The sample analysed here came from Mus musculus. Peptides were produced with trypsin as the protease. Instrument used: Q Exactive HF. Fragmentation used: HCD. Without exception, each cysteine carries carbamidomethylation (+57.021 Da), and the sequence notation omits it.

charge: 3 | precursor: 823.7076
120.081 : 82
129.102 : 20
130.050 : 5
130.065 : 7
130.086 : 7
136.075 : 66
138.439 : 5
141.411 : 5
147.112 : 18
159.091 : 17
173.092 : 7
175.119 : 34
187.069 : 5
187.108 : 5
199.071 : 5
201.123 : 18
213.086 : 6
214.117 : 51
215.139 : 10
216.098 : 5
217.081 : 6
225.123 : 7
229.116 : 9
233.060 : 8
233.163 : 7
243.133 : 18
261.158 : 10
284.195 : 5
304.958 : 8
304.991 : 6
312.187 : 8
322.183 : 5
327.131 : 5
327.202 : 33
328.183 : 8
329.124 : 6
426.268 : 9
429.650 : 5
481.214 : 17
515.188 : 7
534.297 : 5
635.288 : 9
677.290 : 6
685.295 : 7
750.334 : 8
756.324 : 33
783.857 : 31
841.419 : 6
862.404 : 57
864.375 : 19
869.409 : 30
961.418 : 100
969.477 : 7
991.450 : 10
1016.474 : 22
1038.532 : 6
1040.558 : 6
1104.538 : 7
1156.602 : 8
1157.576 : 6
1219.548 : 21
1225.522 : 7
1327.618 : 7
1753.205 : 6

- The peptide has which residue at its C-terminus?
  Arginine (R)

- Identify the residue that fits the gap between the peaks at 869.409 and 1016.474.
  The interval measures 147.065 and matches phenylalanine (F), residue mass 147.068.

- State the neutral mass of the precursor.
  2468.101 Da, the result of (m/z minus 1.00728) times 3.

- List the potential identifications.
  #1 DN(+0.98)FHGLAIFLDTYPNDETTER, fairly high, 95%

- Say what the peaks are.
  y1 175.119, y5 635.288, y6 750.334, y7 864.375, y8 961.418, y8^2+ 481.214, y10 1225.522, b4 515.188, b6 685.295, b7 756.324, b8 869.409, b9 1016.474, y17-NH3^2+ 969.477, b12-H2O 1327.618, a8 841.419, int DT-H2O 199.071, int LD-CO 201.123, int DT 217.081, int LD 229.116, int IF-CO 233.163, int IF 261.158, int PND 327.131, Imm-F 120.081, Imm-Y 136.075

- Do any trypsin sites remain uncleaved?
  None were missed.

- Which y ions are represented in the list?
  y1, y5, y6, y7, y8 and y10.